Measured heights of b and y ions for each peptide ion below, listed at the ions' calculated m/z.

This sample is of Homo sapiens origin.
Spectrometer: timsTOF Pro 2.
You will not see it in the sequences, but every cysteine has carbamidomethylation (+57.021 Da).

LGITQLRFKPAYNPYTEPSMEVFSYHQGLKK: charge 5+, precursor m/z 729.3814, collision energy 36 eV
• 275.21 = 37 y2
• 388.29 = 16 y3
• 445.31 = 27 y4
• 480.77 = 39 y8++
• 513.30 = 29 b5
• 554.30 = 30 y9++
• 573.37 = 13 y5
• 577.86 = 33 b10++
• 603.84 = 26 y10++
• 613.37 = 32 b11++
• 668.36 = 29 y11++
• 710.43 = 31 y6
• 733.88 = 41 y12++
• 751.93 = 21 b13++
• 777.39 = 13 y13++
• 825.92 = 100 y14++
• 873.49 = 17 y7
• 890.44 = 17 y15++
• 929.56 = 20 b8
• 932.51 = 27 b16++
• 940.96 = 28 y16++
• 960.53 = 26 y8
• 997.03 = 21 b17++
• 1057.65 = 15 b9
• 1071.02 = 30 y18++
• 1089.07 = 28 b19++
• 1107.59 = 18 y9
• 1154.59 = 17 b20++
• 1206.66 = 15 y10
• 1650.83 = 18 y14

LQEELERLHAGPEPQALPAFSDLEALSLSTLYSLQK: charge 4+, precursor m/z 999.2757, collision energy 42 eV
• 638.35 = 50 y5
• 751.43 = 38 y6
• 751.88 = 66 b13++
• 852.48 = 100 y7
• 939.51 = 31 y8
• 956.50 = 60 b17++
• 1040.54 = 47 b19++
• 1052.60 = 6 y9
• 1139.63 = 15 y10
• 1215.11 = 39 b22++
• 1252.71 = 59 y11
• 1271.65 = 45 b23++
• 1371.69 = 39 b25++

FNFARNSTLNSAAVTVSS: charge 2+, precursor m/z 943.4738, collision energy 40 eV
• 393.20 = 65 y4
• 492.27 = 100 y5
• 563.30 = 61 y6
• 721.37 = 57 y8
• 750.37 = 56 b6
• 835.42 = 65 y9
• 837.40 = 18 b7
• 1051.53 = 33 b9
• 1323.64 = 52 b12
• 1394.68 = 66 b13
• 1493.75 = 17 b14

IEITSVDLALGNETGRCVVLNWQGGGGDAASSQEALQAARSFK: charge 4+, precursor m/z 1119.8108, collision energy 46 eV
• 643.37 = 47 b6
• 758.39 = 37 b7
• 868.93 = 91 y17++
• 871.48 = 57 b8
• 942.51 = 33 b9
• 1120.61 = 53 y10
• 1128.09 = 42 b21++
• 1221.13 = 20 b22++
• 1225.10 = 90 y24++
• 1274.63 = 100 y25++
• 1355.71 = 23 b13
• 1493.77 = 8 y14

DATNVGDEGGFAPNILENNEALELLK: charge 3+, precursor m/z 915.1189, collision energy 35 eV
• 402.16 = 80 b4
• 501.23 = 93 b5
• 802.32 = 66 b8
• 971.52 = 58 y18++
• 1093.55 = 60 y20++
• 1171.60 = 40 y22++
• 1172.62 = 100 y10